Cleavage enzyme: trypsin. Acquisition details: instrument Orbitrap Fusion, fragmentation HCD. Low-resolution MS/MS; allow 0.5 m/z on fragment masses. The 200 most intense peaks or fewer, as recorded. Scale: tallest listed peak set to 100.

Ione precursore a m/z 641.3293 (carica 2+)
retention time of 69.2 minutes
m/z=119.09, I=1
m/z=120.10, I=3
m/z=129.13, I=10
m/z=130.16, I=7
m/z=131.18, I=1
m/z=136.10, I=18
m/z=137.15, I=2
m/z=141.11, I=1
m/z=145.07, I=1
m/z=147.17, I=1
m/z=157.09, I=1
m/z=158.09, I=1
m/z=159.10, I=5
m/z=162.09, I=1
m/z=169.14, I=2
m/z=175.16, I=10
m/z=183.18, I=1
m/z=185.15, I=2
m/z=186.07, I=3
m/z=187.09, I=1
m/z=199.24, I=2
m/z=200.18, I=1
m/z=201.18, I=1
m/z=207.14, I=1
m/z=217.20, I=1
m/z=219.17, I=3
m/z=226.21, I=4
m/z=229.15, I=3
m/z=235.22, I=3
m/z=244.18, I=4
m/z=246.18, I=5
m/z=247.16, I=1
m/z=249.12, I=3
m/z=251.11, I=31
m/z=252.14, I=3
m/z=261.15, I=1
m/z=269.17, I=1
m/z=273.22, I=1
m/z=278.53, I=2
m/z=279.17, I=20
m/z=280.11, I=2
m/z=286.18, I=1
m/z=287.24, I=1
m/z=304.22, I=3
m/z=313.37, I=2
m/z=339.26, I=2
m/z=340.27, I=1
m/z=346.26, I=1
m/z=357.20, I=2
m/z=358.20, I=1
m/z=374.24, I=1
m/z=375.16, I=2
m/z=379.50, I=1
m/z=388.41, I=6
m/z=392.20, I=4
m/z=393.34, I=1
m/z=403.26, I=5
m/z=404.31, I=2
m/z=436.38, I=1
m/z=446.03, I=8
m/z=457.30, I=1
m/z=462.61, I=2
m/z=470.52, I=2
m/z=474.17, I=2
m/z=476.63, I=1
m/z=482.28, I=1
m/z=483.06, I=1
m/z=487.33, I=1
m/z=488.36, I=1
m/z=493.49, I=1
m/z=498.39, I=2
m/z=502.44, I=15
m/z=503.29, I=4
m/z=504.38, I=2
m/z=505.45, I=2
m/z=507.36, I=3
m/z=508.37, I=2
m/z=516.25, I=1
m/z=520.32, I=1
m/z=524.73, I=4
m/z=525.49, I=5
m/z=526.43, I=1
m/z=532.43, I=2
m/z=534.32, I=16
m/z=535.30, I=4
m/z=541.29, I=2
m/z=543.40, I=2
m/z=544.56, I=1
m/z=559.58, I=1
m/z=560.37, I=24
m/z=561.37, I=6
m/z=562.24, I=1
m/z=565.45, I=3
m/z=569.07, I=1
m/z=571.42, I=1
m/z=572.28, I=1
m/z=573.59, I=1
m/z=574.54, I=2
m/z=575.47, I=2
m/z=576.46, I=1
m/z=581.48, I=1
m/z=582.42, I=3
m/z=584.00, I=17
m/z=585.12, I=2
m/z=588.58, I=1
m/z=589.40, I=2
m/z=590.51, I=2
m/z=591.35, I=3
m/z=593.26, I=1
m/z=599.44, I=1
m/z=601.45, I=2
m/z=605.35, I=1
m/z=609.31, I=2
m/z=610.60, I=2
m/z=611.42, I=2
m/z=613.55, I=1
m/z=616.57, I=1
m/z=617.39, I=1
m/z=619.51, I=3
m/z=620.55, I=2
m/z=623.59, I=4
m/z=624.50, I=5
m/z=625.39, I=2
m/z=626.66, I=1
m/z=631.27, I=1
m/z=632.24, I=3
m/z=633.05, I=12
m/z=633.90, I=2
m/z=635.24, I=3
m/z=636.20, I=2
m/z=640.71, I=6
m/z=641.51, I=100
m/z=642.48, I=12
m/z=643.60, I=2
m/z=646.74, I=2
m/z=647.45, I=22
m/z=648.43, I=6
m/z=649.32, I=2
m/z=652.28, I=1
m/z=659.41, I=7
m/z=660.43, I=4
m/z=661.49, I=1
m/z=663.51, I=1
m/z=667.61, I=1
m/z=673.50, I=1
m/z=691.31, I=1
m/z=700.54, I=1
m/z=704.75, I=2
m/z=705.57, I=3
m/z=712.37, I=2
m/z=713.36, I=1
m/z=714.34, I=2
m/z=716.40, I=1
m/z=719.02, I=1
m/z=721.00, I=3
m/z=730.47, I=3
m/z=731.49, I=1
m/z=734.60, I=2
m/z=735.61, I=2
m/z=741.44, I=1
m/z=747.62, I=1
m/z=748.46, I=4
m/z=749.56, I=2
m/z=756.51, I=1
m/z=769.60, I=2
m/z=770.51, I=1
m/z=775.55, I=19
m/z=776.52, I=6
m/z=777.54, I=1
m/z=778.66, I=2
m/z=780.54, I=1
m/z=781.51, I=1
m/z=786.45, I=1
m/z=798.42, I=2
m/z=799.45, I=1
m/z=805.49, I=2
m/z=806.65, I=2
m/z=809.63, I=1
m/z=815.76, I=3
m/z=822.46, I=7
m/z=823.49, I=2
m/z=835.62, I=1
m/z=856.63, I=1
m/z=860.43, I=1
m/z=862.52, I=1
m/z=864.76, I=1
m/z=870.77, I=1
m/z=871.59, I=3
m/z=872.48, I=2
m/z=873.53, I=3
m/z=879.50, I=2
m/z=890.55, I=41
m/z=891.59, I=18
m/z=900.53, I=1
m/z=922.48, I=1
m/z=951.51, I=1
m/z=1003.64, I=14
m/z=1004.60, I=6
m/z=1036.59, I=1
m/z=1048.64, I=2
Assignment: DYIDKLMVER
Posterior probability: 99%
Not ruled out: -
Molecular formula: C56H92N14O18S
Calculated mass: 1280.6435 Da
Error: +0.4 ppm
Explained intensity: 40%
Bond coverage: 9 of 9
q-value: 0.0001
Precursor neutral mass: 1280.644 Da
Labelled peaks:
136.10,Y immonium
175.16,y1
251.11,a2
261.15,b2-H2O
279.17,b2
304.22,y2
374.24,b3-H2O
388.41,y6(2+)
392.20,b3
393.34,b3+i
403.26,y3
404.31,y3+i
446.03,y7(2+)
502.44,y8(2+)
507.36,b4
534.32,y4
535.30,y4+i
584.00,y9(2+)
617.39,b5-H2O
647.45,y5
648.43,y5+i
730.47,b6-H2O
731.49,b6-H2O+i
748.46,b6
749.56,b6+i
775.55,y6
776.52,y6+i
879.50,b7
890.55,y7
891.59,y7+i
1003.64,y8
1004.60,y8+i